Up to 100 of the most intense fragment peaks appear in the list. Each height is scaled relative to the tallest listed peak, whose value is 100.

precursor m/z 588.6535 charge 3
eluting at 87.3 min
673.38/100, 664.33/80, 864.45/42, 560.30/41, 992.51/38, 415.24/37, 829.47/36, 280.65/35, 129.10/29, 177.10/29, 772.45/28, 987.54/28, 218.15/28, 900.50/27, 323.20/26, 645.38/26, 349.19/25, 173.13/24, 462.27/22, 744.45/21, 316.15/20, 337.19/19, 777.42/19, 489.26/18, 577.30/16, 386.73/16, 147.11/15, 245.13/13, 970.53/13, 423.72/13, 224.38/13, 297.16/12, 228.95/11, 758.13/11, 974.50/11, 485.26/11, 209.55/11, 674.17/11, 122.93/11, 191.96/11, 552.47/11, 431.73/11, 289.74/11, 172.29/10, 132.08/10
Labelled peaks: y1 +K at 147.11, y2 +A at 218.15, y3 +M at 349.19, y4 +I at 462.27, y5 +D at 577.30, y6 +S at 664.33, y7 +L at 777.42, y8 +S at 864.45, y10 +GA at 992.51, b3 +[Carbamidomethyl]-FQR at 489.26, b3^2 at 245.13, b4 +A at 560.30, b4^2 at 280.65, b5 +I at 673.38, b5^2 at 337.19, b6 +V at 772.45, b6^2 at 386.73, b7 +G at 829.47, b7^2 at 415.24, b8 +A at 900.50, b9 +S at 987.54, y1-H2O at 129.10, y8-H2O^2 at 423.72, y10-H2O at 974.50, b9-H2O^2 at 485.26, a1 at 177.10, a5 at 645.38, a6 at 744.45, int. LSD at 316.15
Possible peptides:
1. [Carbamidomethyl]-FQRAIVGASLSDIMAK (favoured, 75%)
2. something else (outside chance, 25%)

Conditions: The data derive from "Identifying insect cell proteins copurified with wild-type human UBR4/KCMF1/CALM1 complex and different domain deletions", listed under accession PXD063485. Material from Trichoplusia ni was analysed. Conditions of this sample: strain: High Five cells; material: purified recombinant human UBR4/KCMF1/CALM1 complex with copurified insect proteins; extract: HisTrap affinity and size-exclusion purification. For digestion, trypsin was used. Instrument: Orbitrap Exploris 480, HCD.